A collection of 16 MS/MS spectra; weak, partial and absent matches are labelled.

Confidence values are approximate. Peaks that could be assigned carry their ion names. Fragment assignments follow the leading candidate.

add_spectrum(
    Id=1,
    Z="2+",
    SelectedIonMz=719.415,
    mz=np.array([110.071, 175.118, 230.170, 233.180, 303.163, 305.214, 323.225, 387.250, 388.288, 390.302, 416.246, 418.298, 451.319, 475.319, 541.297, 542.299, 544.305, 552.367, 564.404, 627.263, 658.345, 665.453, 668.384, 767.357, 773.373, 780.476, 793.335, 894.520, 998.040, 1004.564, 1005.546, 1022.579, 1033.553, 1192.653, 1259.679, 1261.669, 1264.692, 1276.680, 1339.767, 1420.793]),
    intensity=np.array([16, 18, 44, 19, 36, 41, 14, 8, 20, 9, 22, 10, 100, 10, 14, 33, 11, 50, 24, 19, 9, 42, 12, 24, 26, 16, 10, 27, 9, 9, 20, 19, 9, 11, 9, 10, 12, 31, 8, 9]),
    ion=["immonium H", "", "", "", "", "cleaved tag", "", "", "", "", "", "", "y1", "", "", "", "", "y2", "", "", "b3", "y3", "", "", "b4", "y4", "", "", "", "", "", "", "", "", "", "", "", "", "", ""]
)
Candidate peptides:
1. [TMTpro]-DHTDITK[TMTpro] | medium

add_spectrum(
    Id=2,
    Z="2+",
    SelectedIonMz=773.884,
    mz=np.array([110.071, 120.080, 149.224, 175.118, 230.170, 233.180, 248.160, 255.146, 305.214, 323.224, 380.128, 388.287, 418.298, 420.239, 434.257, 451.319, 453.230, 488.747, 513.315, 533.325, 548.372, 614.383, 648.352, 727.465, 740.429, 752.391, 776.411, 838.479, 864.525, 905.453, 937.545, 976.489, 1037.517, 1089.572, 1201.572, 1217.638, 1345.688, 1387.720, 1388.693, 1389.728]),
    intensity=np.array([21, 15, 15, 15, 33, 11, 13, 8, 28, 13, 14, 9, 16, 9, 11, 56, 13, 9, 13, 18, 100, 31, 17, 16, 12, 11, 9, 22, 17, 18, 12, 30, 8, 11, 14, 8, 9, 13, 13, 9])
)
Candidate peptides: none found

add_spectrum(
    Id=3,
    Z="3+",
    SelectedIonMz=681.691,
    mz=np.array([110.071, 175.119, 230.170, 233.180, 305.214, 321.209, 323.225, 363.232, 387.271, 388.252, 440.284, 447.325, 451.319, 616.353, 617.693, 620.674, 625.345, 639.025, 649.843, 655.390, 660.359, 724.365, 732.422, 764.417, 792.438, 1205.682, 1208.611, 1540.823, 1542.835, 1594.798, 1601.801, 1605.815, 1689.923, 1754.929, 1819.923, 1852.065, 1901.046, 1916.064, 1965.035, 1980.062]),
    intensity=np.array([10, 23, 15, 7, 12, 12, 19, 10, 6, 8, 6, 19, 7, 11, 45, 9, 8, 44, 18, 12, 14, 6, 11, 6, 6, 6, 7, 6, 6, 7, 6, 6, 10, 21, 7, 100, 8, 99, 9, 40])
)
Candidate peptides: unassigned

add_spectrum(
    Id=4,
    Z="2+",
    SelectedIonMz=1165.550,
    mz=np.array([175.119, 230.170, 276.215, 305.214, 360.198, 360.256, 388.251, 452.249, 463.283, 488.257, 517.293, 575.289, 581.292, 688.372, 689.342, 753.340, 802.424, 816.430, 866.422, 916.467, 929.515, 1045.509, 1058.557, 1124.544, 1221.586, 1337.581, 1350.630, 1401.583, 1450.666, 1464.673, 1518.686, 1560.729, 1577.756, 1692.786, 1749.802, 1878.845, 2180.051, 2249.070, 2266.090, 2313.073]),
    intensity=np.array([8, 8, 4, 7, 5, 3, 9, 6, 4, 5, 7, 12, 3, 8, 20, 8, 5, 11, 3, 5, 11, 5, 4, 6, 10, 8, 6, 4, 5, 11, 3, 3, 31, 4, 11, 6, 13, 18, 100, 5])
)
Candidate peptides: unassigned

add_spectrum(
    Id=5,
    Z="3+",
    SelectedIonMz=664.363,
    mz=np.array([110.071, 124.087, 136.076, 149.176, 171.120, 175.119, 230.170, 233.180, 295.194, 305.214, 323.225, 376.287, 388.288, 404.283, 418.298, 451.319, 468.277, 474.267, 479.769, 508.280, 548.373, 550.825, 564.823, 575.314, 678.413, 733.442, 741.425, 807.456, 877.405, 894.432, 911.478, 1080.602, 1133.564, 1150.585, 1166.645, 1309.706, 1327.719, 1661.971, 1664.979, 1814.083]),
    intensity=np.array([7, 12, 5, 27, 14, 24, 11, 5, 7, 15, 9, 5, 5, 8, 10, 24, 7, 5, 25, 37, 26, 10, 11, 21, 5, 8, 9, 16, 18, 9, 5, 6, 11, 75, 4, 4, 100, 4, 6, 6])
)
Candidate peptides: no reliable match

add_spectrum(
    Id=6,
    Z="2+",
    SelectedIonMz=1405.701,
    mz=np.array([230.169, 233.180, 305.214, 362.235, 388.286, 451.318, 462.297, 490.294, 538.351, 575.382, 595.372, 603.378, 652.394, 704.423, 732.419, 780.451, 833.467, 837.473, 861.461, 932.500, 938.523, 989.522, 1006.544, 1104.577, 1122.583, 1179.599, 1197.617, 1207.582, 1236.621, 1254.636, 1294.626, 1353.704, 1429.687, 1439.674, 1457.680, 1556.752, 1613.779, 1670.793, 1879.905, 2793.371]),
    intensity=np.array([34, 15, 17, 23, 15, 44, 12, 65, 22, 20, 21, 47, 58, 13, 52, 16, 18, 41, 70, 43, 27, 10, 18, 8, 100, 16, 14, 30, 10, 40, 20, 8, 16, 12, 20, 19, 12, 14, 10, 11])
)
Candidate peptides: unidentified

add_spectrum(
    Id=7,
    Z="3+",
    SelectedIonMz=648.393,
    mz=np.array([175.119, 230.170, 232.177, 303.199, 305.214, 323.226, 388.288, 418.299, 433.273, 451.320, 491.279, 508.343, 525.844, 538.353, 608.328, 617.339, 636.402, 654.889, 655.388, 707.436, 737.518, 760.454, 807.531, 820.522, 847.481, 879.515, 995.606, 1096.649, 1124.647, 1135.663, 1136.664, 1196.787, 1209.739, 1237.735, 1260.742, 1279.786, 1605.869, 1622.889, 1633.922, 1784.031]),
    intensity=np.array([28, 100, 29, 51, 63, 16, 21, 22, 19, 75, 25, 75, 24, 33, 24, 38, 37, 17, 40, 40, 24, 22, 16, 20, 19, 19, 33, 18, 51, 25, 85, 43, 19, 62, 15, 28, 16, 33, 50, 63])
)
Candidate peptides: unidentified

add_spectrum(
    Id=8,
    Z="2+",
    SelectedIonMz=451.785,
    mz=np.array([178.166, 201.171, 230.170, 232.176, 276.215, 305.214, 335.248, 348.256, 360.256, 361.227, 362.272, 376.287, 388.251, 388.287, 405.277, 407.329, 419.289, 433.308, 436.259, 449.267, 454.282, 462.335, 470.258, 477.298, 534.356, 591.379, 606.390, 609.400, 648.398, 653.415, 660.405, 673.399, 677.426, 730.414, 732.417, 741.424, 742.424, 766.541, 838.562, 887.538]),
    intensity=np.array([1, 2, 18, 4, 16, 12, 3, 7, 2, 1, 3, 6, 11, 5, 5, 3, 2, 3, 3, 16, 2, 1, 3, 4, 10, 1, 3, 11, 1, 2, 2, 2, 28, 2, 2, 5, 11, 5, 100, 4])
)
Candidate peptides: unknown

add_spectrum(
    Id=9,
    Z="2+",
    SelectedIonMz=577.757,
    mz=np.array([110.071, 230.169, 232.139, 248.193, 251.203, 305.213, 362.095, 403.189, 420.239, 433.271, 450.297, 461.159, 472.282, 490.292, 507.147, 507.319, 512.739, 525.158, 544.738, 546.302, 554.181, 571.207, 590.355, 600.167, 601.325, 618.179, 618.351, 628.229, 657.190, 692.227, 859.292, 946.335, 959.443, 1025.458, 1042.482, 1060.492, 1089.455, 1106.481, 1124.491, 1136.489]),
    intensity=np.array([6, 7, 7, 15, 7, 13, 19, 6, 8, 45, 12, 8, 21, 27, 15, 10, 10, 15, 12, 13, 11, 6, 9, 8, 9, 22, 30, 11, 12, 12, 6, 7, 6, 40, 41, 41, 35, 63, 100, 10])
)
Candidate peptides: unassigned

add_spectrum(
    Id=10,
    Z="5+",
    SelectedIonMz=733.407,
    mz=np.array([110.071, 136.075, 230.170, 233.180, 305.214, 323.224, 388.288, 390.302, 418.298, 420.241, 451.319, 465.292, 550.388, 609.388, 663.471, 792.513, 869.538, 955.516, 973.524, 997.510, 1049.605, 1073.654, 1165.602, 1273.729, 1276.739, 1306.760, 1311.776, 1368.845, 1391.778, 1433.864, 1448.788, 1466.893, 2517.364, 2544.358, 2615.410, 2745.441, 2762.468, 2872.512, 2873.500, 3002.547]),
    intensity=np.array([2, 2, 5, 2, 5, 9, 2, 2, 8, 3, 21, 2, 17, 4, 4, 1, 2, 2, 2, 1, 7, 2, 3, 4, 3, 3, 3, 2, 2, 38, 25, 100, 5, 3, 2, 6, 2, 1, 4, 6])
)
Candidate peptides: unknown

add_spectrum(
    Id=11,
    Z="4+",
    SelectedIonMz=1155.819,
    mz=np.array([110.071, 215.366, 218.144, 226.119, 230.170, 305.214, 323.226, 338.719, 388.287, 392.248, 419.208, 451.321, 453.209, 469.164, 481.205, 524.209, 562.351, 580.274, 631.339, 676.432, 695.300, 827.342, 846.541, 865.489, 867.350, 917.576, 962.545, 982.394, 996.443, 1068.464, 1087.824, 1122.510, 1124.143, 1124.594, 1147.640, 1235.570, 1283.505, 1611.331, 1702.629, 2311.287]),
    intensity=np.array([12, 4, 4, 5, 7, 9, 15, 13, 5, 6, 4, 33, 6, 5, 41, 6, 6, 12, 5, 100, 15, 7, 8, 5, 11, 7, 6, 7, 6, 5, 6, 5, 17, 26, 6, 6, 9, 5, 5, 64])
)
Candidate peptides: no reliable match

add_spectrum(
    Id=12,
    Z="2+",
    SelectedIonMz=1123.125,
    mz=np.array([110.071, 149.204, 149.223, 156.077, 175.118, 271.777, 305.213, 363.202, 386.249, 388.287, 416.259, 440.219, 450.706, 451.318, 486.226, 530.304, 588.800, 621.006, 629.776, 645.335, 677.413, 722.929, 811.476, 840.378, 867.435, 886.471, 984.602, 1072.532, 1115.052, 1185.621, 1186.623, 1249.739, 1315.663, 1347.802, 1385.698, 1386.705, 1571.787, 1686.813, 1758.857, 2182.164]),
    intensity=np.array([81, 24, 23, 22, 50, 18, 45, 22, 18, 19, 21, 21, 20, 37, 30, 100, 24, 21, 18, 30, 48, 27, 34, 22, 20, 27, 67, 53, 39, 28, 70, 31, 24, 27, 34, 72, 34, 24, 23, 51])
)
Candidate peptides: unidentified

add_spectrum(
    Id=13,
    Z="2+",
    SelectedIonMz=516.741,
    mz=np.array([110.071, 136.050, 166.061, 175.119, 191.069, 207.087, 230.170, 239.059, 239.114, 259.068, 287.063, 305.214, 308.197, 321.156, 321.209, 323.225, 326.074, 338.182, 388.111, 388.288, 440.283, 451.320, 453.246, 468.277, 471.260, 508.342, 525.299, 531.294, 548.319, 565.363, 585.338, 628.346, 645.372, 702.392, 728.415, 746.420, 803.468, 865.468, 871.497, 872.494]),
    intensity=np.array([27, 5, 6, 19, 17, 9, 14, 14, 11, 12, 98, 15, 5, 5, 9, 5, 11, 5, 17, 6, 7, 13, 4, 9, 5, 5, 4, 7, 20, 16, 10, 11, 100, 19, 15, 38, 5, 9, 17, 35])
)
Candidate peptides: none found

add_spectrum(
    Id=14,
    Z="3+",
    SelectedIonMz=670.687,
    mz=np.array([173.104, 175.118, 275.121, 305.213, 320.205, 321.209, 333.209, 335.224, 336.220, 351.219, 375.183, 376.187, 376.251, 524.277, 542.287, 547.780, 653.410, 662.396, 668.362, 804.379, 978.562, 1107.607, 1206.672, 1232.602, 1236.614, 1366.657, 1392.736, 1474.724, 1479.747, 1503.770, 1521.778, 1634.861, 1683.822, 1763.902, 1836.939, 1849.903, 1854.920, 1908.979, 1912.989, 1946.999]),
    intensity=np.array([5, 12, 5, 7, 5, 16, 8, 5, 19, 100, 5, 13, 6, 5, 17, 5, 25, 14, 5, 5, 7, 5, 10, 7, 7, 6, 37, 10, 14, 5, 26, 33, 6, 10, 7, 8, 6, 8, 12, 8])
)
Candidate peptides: none found

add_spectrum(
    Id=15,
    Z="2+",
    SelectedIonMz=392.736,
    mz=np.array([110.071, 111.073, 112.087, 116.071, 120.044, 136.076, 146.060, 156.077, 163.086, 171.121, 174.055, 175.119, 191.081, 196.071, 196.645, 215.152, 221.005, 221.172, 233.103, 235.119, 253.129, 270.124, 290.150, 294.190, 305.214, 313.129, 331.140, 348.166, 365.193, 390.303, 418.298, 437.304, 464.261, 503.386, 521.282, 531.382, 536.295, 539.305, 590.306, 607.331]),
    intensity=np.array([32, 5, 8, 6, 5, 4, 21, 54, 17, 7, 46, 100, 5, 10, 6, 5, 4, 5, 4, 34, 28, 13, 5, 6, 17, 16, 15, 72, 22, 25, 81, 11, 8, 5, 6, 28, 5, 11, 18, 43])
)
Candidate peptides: no peptide assigned

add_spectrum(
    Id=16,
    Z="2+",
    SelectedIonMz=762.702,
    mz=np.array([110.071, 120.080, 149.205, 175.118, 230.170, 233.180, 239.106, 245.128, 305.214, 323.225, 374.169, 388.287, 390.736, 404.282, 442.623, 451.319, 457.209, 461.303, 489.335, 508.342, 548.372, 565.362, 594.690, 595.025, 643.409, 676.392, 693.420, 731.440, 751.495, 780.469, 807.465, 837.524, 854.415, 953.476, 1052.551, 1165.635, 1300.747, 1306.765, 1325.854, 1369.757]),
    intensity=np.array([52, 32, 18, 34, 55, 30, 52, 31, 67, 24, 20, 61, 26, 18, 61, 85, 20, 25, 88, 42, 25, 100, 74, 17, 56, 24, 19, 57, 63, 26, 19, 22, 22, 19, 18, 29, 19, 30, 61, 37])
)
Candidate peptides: unknown

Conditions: Organism of origin: Mus musculus. Proteomic atlas of aging across eight mouse tissues (aorta, brain, heart, kidney, liver, lung, gastrocnemius muscle, abdominal skin) from male mice aged 6, 15, 24 and 30 months, with 4 biological replicates per age. Whole-tissue lysates and, for five tissues, a low-soluble protein-enriched fraction were analysed with TMT16plex labelling, so each multiplexed run combines all ages. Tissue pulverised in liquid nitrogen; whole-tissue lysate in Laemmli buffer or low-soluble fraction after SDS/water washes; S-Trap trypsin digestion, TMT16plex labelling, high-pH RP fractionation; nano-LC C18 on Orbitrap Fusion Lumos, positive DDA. The sample was digested using trypsin. The peptides were measured on Orbitrap Fusion Lumos.